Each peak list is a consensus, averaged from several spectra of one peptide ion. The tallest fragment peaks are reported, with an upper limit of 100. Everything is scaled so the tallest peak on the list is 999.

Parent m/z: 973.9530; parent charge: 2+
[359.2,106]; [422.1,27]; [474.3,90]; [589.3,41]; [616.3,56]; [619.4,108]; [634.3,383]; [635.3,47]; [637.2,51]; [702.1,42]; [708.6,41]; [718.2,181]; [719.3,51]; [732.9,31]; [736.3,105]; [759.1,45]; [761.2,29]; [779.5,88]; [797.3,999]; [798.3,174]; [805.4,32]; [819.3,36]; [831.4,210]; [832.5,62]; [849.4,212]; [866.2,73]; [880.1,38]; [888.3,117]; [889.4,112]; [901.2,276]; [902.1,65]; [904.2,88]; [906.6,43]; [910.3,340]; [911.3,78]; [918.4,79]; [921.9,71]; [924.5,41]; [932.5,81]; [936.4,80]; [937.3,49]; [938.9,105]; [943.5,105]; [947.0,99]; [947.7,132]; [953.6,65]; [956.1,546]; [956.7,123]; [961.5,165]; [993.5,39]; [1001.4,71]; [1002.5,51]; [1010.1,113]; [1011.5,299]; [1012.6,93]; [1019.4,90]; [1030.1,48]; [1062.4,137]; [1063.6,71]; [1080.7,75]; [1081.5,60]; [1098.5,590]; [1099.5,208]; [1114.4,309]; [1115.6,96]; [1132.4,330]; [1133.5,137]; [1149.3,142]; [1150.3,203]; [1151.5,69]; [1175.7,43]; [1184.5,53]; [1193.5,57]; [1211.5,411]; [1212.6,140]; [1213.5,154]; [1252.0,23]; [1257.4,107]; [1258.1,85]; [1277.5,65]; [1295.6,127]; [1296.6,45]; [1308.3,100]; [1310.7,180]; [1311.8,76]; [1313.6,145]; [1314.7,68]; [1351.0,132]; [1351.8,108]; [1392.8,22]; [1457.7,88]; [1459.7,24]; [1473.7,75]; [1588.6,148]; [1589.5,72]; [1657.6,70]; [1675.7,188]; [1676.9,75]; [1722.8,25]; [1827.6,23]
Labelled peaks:
359.2: y3 +SPR
474.3: y4 +D
634.3: y5 +C(cam)
797.3: y6 +Y
910.3: y7 +L
1011.5: y8 +T
1098.5: y9 +S
1211.5: y10 +L
1310.7: y11 +V
1457.7: y12 +F
637.2: b5
736.3: b6 +V
849.4: b7 +L
936.4: b8 +S
1313.6: b11 +TLY
1473.7: b12 +C(cam)
1588.6: b13 +D
1675.7: b14 +S
616.3: y5-H2O
993.5: y8-H2O
1193.5: y10-H2O
619.4: b5-H2O
718.2: b6-H2O
831.4: b7-H2O
918.4: b8-H2O
1019.4: b9-H2O
1132.4: b10-H2O
1295.6: b11-H2O
1657.6: b14-H2O
635.3: y5 isotope
719.3: b6-H2O isotope
798.3: y6 isotope
832.5: b7-H2O isotope
911.3: y7 isotope
937.3: b8 isotope
1012.6: y8 isotope
1099.5: y9 isotope
1133.5: b10-H2O isotope
1212.6: y10 isotope
1296.6: b11-H2O isotope
1311.8: y11 isotope
1314.7: b11 isotope
1589.5: b13 isotope
Interpretation: ESC(cam)LFVLSTLYC(cam)DSPR [0.99]
PTMs: carbamidomethylation on C3 and carbamidomethylation on C12
Theoretical neutral mass: 1945.8914 Da
Cleavages seen: 11 of 15
Organism: Schizosaccharomyces pombe
Order not fixed by the main ion series: E1-L4, P15-R16

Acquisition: Taxonomy: Schizosaccharomyces pombe. The experiment used CID for fragmentation. MS2 resolution: low (0.5 m/z tolerance).